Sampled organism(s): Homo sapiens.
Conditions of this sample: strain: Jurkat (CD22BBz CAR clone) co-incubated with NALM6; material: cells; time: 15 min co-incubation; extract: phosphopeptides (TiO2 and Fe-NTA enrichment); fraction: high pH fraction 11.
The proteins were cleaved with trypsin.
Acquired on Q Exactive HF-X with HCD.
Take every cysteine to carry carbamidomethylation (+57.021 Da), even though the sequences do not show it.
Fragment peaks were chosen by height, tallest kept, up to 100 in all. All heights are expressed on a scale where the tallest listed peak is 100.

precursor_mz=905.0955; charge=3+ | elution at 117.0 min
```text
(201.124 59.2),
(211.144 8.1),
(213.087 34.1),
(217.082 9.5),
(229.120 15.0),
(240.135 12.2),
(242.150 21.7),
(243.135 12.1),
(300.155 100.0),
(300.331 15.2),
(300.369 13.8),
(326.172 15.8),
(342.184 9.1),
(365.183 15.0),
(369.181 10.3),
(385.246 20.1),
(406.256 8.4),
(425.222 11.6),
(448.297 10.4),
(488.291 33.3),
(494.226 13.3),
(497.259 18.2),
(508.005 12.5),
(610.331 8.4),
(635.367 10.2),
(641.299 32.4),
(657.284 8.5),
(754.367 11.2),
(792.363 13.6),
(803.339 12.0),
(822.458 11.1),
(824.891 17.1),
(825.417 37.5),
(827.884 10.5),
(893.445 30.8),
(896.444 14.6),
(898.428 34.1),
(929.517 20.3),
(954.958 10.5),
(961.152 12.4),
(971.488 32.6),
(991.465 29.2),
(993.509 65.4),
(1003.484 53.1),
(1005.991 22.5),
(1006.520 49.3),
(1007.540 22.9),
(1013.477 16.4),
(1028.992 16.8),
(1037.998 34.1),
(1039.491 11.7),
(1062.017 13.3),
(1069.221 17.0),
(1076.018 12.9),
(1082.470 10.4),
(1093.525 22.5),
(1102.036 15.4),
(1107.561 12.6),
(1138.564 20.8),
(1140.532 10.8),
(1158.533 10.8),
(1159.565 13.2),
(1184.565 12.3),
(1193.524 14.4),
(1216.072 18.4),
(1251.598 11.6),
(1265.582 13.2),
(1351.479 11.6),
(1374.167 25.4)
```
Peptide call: IADLQS[Phospho]PLFRGPDDDPAALFEM[Oxidation]AK
Chance of being right: 0.99
PTMs: phosphorylation on S6 and oxidation on M22 | Elemental formula: C117H182N29O41PS | Monoisotopic mass: 2712.2506 Da | Share of listed intensity explained: 51% | Protein: Sacsin (SACS, Q9NZJ4) | Measured neutral mass: 2712.265 Da | Order not shown by the fragments: I1-D3, L4-S6, R10-D15, M22-K24
Fragment annotation:
b(3): 300.155
y(9): 993.509
y(2)-NH3: 201.124
y(18)++: 1003.484
y(7): 825.417
int(PD): 213.087
y(16)++: 898.428
y(19)-H3PO4++: 1037.998
y(18)-CH4SO++: 971.488
y(5): 641.299
int(LQ): 242.150
y(22)-H3PO4++: 1216.072
y(9)++: 497.259
y(15)++: 824.891
y(20)-H3PO4++: 1102.036
y(3): 365.183
int(DL): 229.120
y(8): 896.444
y(4): 494.226
y(11)-CH4SO: 1159.565
int(PAA): 240.135
y(23)-H3PO4++: 1251.598
y(6): 754.367
y(17)++: 954.958
y(6)-NH3++: 369.181
b(6)-H3PO4: 610.331
int(PL): 211.144